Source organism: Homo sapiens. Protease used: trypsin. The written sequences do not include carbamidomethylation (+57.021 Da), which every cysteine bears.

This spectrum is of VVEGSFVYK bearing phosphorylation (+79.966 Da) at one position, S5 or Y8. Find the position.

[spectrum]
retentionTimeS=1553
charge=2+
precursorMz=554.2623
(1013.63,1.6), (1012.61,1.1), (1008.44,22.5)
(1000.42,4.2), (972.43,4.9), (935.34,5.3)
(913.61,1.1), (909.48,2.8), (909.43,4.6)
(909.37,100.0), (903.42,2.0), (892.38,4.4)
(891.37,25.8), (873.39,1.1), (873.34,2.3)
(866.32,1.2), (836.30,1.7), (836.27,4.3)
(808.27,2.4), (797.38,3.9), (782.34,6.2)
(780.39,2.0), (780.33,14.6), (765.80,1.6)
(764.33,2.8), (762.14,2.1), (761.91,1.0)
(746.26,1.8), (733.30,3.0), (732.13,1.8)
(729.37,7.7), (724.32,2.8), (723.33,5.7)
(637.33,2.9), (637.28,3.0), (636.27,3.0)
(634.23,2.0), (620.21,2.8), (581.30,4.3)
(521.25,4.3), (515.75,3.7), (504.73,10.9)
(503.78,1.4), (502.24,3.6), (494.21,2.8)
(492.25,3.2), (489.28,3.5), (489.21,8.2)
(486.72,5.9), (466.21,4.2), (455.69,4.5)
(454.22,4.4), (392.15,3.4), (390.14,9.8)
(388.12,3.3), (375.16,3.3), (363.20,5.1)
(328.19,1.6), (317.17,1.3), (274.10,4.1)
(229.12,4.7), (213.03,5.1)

Site = Y8; peptide = VVEGSFVY(+79.97)K. Localization to Y8 is in line with y2 at 390.14, y3 at 489.21 and y4 at 636.27; localization to S5 is not.

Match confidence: 0.99
Fragment ions: int. EGS = 274.10, b3 = 328.19, y2 = 390.14, b5-18 = 454.22, y3 = 489.21, y8^2 = 504.73, y4 = 636.27, y5 = 723.33, y6 = 780.33, y7-18 = 891.37, y7 = 909.37, y8 = 1008.44